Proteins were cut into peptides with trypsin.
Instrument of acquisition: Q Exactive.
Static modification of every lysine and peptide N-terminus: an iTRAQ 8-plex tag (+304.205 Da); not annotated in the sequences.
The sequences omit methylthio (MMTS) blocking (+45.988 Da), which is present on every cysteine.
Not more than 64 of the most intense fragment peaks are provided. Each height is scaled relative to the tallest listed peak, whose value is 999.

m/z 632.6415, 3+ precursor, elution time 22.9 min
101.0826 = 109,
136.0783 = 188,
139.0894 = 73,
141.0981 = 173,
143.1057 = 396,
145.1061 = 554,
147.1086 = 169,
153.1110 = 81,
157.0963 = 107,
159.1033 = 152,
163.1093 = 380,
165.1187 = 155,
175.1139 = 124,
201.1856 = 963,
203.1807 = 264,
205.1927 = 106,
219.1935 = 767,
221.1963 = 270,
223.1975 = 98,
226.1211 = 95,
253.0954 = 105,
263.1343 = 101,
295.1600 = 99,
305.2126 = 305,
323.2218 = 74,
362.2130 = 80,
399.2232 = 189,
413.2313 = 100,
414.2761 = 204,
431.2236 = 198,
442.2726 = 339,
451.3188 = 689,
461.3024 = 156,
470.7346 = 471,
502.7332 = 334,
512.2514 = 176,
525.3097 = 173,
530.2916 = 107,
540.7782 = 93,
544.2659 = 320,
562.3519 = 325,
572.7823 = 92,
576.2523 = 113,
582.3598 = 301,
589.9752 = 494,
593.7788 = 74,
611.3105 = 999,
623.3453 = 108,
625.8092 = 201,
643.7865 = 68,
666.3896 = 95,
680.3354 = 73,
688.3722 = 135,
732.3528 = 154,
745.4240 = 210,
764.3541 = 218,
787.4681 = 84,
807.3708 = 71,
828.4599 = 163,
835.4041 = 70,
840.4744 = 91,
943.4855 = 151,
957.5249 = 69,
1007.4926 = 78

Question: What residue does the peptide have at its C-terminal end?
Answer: K, that is, lysine.

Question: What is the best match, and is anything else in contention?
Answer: HM(ox)YHDM(ox)YMK (99%)

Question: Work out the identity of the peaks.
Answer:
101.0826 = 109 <?>,
136.0783 = 188 <immonium Y>,
139.0894 = 73 <?>,
141.0981 = 173 <?>,
143.1057 = 396 <?>,
145.1061 = 554 <?>,
147.1086 = 169 <?>,
153.1110 = 81 <?>,
157.0963 = 107 <?>,
159.1033 = 152 <?>,
163.1093 = 380 <?>,
165.1187 = 155 <?>,
175.1139 = 124 <?>,
201.1856 = 963 <?>,
203.1807 = 264 <?>,
205.1927 = 106 <?>,
219.1935 = 767 <?>,
221.1963 = 270 <?>,
223.1975 = 98 <?>,
226.1211 = 95 <?>,
253.0954 = 105 <?>,
263.1343 = 101 <?>,
295.1600 = 99 <b2(2+)>,
305.2126 = 305 <tag ion>,
323.2218 = 74 <?>,
362.2130 = 80 <?>,
399.2232 = 189 <?>,
413.2313 = 100 <?>,
414.2761 = 204 <a1>,
431.2236 = 198 <?>,
442.2726 = 339 <b1>,
451.3188 = 689 <y1>,
461.3024 = 156 <?>,
470.7346 = 471 <?>,
502.7332 = 334 <b5(2+)>,
512.2514 = 176 <?>,
525.3097 = 173 <b2-64>,
530.2916 = 107 <?>,
540.7782 = 93 <y6-64(2+)>,
544.2659 = 320 <?>,
562.3519 = 325 <?>,
572.7823 = 92 <y6(2+)>,
576.2523 = 113 <b6(2+)>,
582.3598 = 301 <y2>,
589.9752 = 494 <?>,
593.7788 = 74 <?>,
611.3105 = 999 <precursor-64(3+)>,
623.3453 = 108 <?>,
625.8092 = 201 <?>,
643.7865 = 68 <?>,
666.3896 = 95 <?>,
680.3354 = 73 <?>,
688.3722 = 135 <b3-64>,
732.3528 = 154 <?>,
745.4240 = 210 <y3>,
764.3541 = 218 <?>,
787.4681 = 84 <?>,
807.3708 = 71 <?>,
828.4599 = 163 <y4-64>,
835.4041 = 70 <?>,
840.4744 = 91 <?>,
943.4855 = 151 <y5-64>,
957.5249 = 69 <?>,
1007.4926 = 78 <y5>

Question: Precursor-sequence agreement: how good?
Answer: The mass error is +2.0 ppm, as the calculated m/z is 632.6403.

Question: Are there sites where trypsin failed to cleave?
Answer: No, none.

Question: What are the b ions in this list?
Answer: b1, b2, b5 and b6.

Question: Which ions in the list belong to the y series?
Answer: y1, y2, y3, y5 and y6.